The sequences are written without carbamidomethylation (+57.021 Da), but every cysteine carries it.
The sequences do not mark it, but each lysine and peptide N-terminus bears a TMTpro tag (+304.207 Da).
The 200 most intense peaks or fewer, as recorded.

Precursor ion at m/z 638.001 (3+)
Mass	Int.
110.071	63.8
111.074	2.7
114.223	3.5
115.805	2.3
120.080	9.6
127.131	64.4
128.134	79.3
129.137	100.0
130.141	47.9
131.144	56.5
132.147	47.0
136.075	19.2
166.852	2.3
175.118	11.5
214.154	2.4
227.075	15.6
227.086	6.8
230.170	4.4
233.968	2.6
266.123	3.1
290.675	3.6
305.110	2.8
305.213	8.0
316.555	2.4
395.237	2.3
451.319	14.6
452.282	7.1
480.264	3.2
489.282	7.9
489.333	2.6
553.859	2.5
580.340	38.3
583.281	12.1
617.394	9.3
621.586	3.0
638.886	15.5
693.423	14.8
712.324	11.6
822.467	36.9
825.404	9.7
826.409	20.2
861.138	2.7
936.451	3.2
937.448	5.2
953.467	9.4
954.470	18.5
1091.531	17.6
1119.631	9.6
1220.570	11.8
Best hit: FQIEHQIESAYSR
Probability correct: 99%
Modifications: only the fixed ones
Formula: C79[13C]7H131N21[15N]2O26
Monoisotopic mass: 1910.9811 Da
Intensity explained: 77%
Observed mass: 1910.981 Da
Order not shown by the fragments: S9-S12
Assignments: imm(H) = 110.071 | imm(H) isotope = 111.074 | imm(F) = 120.080 | reporter ion = 127.131 | reporter ion = 128.134 | reporter ion = 129.137 | reporter ion = 130.141 | reporter ion = 131.144 | reporter ion = 132.147 | imm(Y) = 136.075 | y1 = 175.118 | internal HQ = 266.123 | tag ion = 305.213 | b1 = 452.282 | b5++ = 480.264 | b2 = 580.340 | y5 = 583.281 | b3 = 693.423 | y6 = 712.324 | b4 = 822.467 | y7 = 825.404 | y8 = 953.467

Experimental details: Protein digestion was performed with trypsin. For these measurements the instrument was Orbitrap Exploris 480. Charge deconvolution was applied to those fragments whose charge was readable.